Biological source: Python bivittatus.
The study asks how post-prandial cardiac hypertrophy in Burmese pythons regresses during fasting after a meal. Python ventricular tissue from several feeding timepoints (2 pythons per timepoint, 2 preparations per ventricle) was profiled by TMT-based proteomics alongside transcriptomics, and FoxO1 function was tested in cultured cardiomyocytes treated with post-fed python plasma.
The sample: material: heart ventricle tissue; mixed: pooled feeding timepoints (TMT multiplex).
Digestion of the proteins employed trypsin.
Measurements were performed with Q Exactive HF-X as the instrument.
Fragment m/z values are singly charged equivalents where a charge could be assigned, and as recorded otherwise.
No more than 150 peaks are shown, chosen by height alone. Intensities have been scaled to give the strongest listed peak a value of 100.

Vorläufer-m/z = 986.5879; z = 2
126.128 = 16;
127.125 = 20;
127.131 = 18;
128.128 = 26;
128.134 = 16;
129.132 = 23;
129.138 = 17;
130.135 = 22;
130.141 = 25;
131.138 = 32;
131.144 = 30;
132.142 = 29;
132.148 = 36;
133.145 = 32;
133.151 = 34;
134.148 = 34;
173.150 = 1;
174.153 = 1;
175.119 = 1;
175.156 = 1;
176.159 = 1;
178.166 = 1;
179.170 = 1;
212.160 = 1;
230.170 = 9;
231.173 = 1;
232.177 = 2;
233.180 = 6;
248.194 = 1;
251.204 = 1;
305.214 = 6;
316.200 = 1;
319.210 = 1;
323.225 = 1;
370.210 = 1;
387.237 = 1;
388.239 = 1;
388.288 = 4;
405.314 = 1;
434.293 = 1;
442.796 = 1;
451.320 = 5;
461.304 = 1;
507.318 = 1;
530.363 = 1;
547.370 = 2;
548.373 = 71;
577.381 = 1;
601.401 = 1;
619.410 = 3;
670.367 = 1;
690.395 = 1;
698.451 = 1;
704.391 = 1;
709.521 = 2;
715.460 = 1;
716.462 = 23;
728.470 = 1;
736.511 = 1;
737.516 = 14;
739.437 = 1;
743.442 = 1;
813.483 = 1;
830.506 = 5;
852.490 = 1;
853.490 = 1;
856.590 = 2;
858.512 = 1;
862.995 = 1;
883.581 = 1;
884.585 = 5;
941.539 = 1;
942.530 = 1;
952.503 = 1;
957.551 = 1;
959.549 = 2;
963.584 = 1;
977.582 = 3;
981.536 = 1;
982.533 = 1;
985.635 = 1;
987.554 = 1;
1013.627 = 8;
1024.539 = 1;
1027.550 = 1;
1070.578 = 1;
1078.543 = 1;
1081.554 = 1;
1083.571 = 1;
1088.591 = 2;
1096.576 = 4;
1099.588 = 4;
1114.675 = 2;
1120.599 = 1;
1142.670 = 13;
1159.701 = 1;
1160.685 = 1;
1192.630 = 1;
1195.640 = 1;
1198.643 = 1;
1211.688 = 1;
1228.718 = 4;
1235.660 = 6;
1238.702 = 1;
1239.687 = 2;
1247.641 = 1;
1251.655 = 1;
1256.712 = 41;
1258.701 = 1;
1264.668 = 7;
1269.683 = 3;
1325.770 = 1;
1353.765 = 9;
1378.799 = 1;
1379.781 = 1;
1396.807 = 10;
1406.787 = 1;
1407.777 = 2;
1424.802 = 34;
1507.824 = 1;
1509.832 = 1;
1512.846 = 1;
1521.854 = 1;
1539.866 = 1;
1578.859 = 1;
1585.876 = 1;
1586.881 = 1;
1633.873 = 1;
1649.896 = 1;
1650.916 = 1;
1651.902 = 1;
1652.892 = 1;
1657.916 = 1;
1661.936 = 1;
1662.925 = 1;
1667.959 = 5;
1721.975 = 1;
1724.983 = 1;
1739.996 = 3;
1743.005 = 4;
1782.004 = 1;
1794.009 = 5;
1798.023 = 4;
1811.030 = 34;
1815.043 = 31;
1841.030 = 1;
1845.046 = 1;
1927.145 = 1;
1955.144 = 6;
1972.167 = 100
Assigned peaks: [(126.128, "tag reporter"), (127.125, "tag reporter"), (127.131, "tag reporter"), (128.128, "tag reporter"), (128.134, "tag reporter"), (129.132, "tag reporter"), (129.138, "tag reporter"), (130.135, "tag reporter"), (130.141, "tag reporter"), (131.138, "tag reporter"), (131.144, "tag reporter"), (132.142, "tag reporter"), (132.148, "tag reporter"), (133.145, "tag reporter"), (133.151, "tag reporter"), (134.148, "tag reporter"), (305.214, "tag ion"), (434.293, "y1-NH3"), (451.320, "y1"), (530.363, "y2-H2O"), (548.373, "y2"), (601.401, "y3-H2O"), (619.410, "y3"), (698.451, "y4-H2O"), (704.391, "b7-NH3(2+)"), (709.521, "a1"), (716.462, "y4"), (737.516, "b1"), (813.483, "y5-NH3"), (830.506, "y5"), (856.590, "a2"), (884.585, "b2"), (941.539, "y6-H2O"), (942.530, "y6-NH3"), (959.549, "y6"), (977.582, "prec-H2O(2+)"), (1013.627, "b3"), (1070.578, "y7-H2O"), (1088.591, "y7"), (1114.675, "a4"), (1142.670, "b4"), (1228.718, "a5"), (1235.660, "y8"), (1238.702, "b5-H2O"), (1239.687, "b5-NH3"), (1256.712, "b5"), (1325.770, "a6"), (1353.765, "b6"), (1396.807, "a7"), (1406.787, "b7-H2O"), (1407.777, "b7-NH3"), (1424.802, "b7"), (1521.854, "b8"), (1972.167, "prec")]
ID: (+304.21)-K(+304.21)FEENPAPK(+304.21) [confident]
Monoisotopic mass: 1971.1611 Da; Mass error: +0.1 ppm; Share of listed intensity explained: 82%; Cleavages seen: 8 of 8; Protein's organism: Python bivittatus